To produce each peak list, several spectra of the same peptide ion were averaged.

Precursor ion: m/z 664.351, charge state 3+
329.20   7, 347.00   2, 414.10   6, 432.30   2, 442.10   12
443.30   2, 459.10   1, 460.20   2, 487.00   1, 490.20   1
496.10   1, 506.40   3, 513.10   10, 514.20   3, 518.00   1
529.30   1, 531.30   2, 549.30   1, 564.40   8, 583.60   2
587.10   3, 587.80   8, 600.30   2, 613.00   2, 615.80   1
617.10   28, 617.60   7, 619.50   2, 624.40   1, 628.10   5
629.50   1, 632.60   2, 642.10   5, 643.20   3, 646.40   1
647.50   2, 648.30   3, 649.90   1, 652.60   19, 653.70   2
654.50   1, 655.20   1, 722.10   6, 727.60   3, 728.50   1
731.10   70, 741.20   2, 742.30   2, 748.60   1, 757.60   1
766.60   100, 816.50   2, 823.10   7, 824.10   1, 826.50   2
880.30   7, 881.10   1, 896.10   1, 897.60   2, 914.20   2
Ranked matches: {"ECNLAEVPTHAVVVRPEK": "99%"}
Protein match: Ovotransferrin (P02789)
Residues: 602-619
Matched peaks:
329.20   7 [b3-H2O+], 347.00   2 [b3+], 414.10   6 [unassigned], 432.30   2 [unassigned], 442.10   12 [b4-H2O+]
443.30   2 [b4-H2O+ isotope], 459.10   1 [unassigned], 460.20   2 [b4+], 487.00   1 [unassigned], 490.20   1 [unassigned]
496.10   1 [unassigned], 506.40   3 [unassigned], 513.10   10 [b5-H2O+], 514.20   3 [unassigned], 518.00   1 [unassigned]
529.30   1 [unassigned], 531.30   2 [unassigned], 549.30   1 [unassigned], 564.40   8 [unassigned], 583.60   2 [unassigned]
587.10   3 [unassigned], 587.80   8 [unassigned], 600.30   2 [unassigned], 613.00   2 [unassigned], 615.80   1 [unassigned]
617.10   28 [y11++], 617.60   7 [unassigned], 619.50   2 [unassigned], 624.40   1 [unassigned], 628.10   5 [unassigned]
629.50   1 [unassigned], 632.60   2 [unassigned], 642.10   5 [unassigned], 643.20   3 [unassigned], 646.40   1 [unassigned]
647.50   2 [unassigned], 648.30   3 [unassigned], 649.90   1 [unassigned], 652.60   19 [unassigned], 653.70   2 [unassigned]
654.50   1 [unassigned], 655.20   1 [unassigned], 722.10   6 [unassigned], 727.60   3 [y6+], 728.50   1 [y6+ isotope]
731.10   70 [y13++], 741.20   2 [unassigned], 742.30   2 [unassigned], 748.60   1 [unassigned], 757.60   1 [unassigned]
766.60   100 [y14++], 816.50   2 [unassigned], 823.10   7 [y15++], 824.10   1 [unassigned], 826.50   2 [y7+]
880.30   7 [unassigned], 881.10   1 [unassigned], 896.10   1 [unassigned], 897.60   2 [unassigned], 914.20   2 [unassigned]

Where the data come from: The origin of the sample is Gallus gallus. The method of fragmentation was CID. Low-resolution MS/MS; allow 0.5 m/z on fragment masses.